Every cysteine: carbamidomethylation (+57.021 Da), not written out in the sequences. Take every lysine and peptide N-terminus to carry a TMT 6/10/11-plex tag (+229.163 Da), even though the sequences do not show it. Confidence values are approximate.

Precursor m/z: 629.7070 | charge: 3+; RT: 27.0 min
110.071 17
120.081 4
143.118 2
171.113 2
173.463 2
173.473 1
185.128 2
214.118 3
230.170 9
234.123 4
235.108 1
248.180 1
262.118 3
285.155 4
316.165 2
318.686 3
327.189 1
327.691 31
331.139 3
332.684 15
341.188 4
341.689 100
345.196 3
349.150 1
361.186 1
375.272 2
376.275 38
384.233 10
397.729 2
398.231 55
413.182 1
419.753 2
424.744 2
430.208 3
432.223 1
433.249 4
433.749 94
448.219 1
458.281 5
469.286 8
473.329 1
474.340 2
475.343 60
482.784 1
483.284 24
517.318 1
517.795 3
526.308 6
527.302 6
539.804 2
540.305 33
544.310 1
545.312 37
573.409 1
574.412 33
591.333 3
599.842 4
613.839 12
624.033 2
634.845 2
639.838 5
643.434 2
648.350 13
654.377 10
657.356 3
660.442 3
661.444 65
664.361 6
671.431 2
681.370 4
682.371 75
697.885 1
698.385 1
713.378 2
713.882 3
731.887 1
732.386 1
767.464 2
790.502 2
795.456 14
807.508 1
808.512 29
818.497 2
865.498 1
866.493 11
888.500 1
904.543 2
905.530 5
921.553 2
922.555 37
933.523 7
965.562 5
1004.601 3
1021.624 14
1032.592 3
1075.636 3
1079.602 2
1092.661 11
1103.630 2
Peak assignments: {"immonium H": 110.071, "immonium F": 120.081, "AV-CO internal": 143.118, "AV internal": 171.113, "IA internal": 185.128, "VN internal": 214.118, "intact tag": 230.170, "NF-CO internal": 234.123, "FS internal": 235.108, "NF internal": 262.118, "AVN internal": 285.155, "NFS-H2O internal": 331.139, "b4-H2O^2+": 332.684, "b4^2+": 341.689, "b1": 345.196, "NFS internal": 349.150, "VNF internal": 361.186, "y1": 376.275, "b5^2+": 398.231, "b6-H2O^2+": 424.744, "AVNF internal": 432.223, "b6^2+": 433.749, "VNFS internal": 448.219, "b2": 458.281, "y2": 475.343, "b7^2+": 483.284, "a3": 517.318, "b3-H2O": 527.302, "b8^2+": 540.305, "b3": 545.312, "y3": 574.412, "b9^2+": 613.839, "prec-NH3^3+": 624.033, "y4-H2O": 643.434, "b10-H2O^2+": 648.350, "a4": 654.377, "b10^2+": 657.356, "y4": 661.444, "b4-H2O": 664.361, "b4": 682.371, "b11-H2O^2+": 697.885, "b11-H2O^2+ isotope": 698.385, "a5": 767.464, "y5-H2O": 790.502, "b5": 795.456, "y5": 808.512, "b6": 866.493, "y6-H2O": 904.543, "y6-NH3": 905.530, "y6": 922.555, "b7": 965.562, "y7-NH3": 1004.601, "y7": 1021.624, "y8-NH3": 1075.636, "b8": 1079.602, "y8": 1092.661}
Sequence: DLSHIAVNFSVVK
Match probability: 99%
Modifications: only the fixed ones
Calculated mass: 1886.1031 Da
Precursor error: -2.1 ppm
Intensity explained: 86%
Cleavages seen: 12 of 12
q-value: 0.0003
From protein: 60S ribosomal protein l9-like protein (CTHT_0009740, G0S0E5)
Precursor neutral mass: 1886.099 Da
Order not fixed by the main ion series: none

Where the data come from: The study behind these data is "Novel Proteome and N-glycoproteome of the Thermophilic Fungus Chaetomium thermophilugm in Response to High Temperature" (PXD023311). Species: Thermochaetoides thermophila. Recorded for this sample: strain: CGMCC 3.17990; material: mycelium; medium: CCM medium; time: 3 days growth; temperature: 30, 50 and 55 °C mixed in one TMT set; fraction: 4. The protease used was trypsin. Fragmentation: HCD; instrument: Q Exactive Plus.